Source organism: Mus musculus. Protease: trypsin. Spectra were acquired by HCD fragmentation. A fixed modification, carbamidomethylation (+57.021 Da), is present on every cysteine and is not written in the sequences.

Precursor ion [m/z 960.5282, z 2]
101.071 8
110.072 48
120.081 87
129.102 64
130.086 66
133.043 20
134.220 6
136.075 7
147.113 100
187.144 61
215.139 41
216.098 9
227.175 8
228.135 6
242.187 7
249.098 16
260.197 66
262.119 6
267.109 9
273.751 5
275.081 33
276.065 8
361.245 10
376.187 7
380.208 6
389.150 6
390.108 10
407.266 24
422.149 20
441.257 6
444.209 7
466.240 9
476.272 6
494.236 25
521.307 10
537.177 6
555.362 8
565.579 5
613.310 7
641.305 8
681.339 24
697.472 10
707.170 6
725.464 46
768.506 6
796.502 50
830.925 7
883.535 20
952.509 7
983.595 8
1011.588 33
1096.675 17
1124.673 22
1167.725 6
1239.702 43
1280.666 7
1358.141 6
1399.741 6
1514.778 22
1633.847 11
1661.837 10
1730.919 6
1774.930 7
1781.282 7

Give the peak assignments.
147.113 → y1
260.197 → y2
407.266 → y3
521.307 → y4
681.339 → y5
215.139 → b2
555.362 → b5
725.464 → b7
796.502 → b8
883.535 → b9
1011.588 → b10
1124.673 → b11
1239.702 → b12
1399.741 → b13
830.925 → b15 2+
129.102 → y1-H2O
130.086 → y1-NH3
242.187 → y2-H2O
187.144 → a2
697.472 → a7
768.506 → a8
983.595 → a10
216.098 → internal SQ
227.175 → internal LL
262.119 → internal NF
275.081 → internal CN
276.065 → internal DC
389.150 → internal LDC
390.108 → internal DCN
422.149 → internal CNF
444.209 → internal SQLD
537.177 → internal DCNF
101.071 → imm(Q)
120.081 → imm(F)
133.043 → imm(C(cam))

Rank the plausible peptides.
TLLARAVASQLDCNFLK [strong]